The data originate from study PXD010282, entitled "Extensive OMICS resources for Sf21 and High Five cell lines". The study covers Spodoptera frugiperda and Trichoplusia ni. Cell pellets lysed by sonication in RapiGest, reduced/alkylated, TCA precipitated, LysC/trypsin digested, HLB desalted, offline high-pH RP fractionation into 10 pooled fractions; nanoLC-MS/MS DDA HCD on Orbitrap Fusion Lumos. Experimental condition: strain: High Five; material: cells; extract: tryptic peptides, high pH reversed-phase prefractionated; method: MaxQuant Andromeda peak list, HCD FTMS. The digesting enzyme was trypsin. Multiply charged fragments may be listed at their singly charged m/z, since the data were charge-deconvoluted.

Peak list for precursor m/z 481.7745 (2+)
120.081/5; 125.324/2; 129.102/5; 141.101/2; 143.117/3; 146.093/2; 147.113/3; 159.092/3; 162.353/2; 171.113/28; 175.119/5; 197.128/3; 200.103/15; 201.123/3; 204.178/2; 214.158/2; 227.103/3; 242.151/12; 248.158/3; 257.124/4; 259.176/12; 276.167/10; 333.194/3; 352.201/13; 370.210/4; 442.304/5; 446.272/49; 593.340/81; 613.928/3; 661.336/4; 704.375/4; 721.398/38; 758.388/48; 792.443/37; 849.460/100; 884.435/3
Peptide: LGAQFGITR
Assignment confidence: very high, 99%
Alternatives: n/a
Modifications: none
Formula: C43H71N13O12
Monoisotopic mass: 961.5345 Da
Cleavages seen: 7 of 8
Protein: 3-ketoacyl-CoA thiolase, mitochondrial (LOC113502224, A0A7E5WFP5)
Protein positions: 170-178
Taxon: Trichoplusia ni
Stretches of unproven order: G6-I7
Labelled peaks:
  175.119 y1
  276.167 y2
  446.272 y4
  593.340 y5
  721.398 y6
  792.443 y7
  849.460 y8
  171.113 b2
  242.151 b3
  370.210 b4
  704.375 y6-NH3
  352.201 b4-H2O
  143.117 a2
  214.158 a3
  200.103 internal AQ
  257.124 internal GAQ
  120.081 imm F